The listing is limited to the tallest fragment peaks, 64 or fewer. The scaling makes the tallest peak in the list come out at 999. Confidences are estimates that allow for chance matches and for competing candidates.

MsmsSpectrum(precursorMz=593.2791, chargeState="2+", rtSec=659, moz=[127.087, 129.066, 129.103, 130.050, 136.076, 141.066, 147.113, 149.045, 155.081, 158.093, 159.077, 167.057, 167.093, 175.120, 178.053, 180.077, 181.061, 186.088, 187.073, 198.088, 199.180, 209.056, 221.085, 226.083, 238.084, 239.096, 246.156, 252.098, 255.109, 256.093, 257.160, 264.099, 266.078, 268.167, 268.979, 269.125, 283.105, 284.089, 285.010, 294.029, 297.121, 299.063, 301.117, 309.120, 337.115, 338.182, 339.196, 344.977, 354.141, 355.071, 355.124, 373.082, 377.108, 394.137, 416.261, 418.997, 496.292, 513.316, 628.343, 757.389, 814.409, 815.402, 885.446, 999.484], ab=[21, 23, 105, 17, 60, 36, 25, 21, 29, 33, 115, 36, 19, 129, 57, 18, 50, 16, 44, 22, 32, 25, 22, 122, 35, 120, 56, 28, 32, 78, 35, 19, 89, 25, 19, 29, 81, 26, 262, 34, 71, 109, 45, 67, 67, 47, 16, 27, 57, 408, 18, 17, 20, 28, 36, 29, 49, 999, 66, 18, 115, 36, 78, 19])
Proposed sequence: (cam)-ENAGEDPGLAR (prob. 50%); else E(cam)NAGEDPGLAR (prob. 40%)
Too few site-determining ions to place the modification firmly.
Protein match: Dermcidin (DCD, P81605)
Species: Homo sapiens
Ion assignments for the leading candidate: 127.087 internal PG-CO, 129.066 internal AG, 155.081 internal PG, 158.093 y1-NH3, 159.077 a1, 175.120 y1, 186.088 internal NA, 187.073 b1, 246.156 y2, 257.160 y5^2, 268.167 internal PGL, 283.105 b2-H2O, 284.089 b2-NH3, 301.117 b2, 354.141 b3-H2O, 355.124 b3-NH3, 416.261 y4, 496.292 y5-NH3, 513.316 y5, 628.343 y6, 757.389 y7, 814.409 y8, 885.446 y9, 999.484 y10

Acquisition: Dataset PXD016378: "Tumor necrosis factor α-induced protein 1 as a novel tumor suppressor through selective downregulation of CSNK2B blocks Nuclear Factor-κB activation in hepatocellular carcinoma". The specimen is from Homo sapiens. Anti-Myc co-immunoprecipitation from MHCC97H cells expressing Myc-TNFAIP1; SDS-PAGE, gel slices reduced (DTT), alkylated (IAM), trypsin digested, C18 desalted; EASY-nLC 1200 with Q Exactive HF-X. Digestion protease: trypsin. Fragment spectra were generated by HCD and measured on Q Exactive HF-X.